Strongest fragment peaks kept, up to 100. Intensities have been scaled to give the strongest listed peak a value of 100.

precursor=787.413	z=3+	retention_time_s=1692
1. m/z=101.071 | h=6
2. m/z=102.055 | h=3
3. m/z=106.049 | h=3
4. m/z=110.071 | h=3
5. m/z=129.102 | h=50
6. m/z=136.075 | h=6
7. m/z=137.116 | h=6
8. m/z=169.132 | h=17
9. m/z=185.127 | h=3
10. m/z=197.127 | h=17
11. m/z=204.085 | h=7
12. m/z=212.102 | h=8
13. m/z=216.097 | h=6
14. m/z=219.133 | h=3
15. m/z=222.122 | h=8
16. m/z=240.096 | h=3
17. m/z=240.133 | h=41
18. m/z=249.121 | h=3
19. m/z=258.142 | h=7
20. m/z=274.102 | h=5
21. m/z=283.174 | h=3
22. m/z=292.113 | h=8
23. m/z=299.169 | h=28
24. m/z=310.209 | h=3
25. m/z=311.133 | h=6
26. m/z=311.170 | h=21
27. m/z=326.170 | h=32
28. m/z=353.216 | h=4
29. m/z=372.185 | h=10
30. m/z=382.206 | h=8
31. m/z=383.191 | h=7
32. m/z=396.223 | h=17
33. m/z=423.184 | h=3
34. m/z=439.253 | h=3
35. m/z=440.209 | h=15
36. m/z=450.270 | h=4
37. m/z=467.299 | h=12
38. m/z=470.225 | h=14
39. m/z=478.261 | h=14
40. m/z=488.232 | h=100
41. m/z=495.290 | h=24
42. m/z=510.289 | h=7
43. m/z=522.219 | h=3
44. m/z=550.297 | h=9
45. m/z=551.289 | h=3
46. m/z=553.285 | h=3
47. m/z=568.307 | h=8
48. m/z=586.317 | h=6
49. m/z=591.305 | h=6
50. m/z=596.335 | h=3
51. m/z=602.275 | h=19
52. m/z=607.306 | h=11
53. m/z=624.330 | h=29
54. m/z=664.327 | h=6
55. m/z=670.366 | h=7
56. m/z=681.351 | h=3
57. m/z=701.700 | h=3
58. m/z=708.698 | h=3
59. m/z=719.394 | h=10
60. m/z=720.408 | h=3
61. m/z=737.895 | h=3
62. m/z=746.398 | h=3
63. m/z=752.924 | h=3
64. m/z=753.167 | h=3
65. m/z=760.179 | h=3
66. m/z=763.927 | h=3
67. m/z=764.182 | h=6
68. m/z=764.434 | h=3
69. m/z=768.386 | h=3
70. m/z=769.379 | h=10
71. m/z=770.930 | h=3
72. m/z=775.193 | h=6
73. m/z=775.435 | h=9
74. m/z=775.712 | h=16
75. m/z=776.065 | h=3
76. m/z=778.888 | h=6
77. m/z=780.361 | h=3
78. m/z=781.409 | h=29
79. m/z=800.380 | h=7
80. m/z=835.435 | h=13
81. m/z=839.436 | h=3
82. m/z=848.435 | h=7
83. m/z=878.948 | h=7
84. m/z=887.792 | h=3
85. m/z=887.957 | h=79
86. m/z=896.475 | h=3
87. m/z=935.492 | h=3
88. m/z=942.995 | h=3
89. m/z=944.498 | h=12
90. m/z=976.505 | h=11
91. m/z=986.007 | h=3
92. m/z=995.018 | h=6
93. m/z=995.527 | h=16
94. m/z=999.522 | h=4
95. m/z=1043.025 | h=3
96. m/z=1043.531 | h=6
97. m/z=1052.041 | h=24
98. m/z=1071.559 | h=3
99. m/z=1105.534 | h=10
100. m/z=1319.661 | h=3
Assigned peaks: y(1) +S at 106.049; y(2) +I at 219.133; y(5) +RSE at 591.305; y(6) +K at 719.394; y(7) +E at 848.435; y(8) +Q at 976.505; y(9) +E at 1105.534; y(9)^2 at 553.285; y(11) +TI at 1319.661; y(14)^2 +TKE at 839.436; y(15)^2 +P at 887.957; y(16)^2 +L at 944.498; y(17)^2 +T at 995.018; y(18)^2 +N at 1052.041; y(18)^3 at 701.700; b(2) +EK at 258.142; b(3) +N at 372.185; b(5) +TL at 586.317; b(18)^2 at 1071.559; y(15)-H2O^2 at 878.948; y(16)-H2O^2 at 935.492; y(17)-H2O^2 at 986.007; y(18)-H2O^2 at 1043.025; y(18)-NH3^2 at 1043.531; b(2)-H2O at 240.133; b(5)-H2O at 568.307; a(1) at 102.055; precursor-H2O^3 at 781.409; Imm-Q at 101.071
Possible sequences: {"EKNTLPTKETIEQEKRSEIS": "very high"}
Monoisotopic mass: 2359.2231 Da
Matched intensity: 31%
Protein: Thymosin beta-10 (TMSB10, P63313)
Residues: 25-44
Organism: Homo sapiens
Residues the ladder does not order: E1-K2, T7-E9, T10-I11, R16-E18

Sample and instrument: The sample is from Homo sapiens. Sample conditions: material: cell lysate; method: SILAC, Q Exactive; silac pair: MCF-10A vs MCF-7. The fragmentation method was HCD.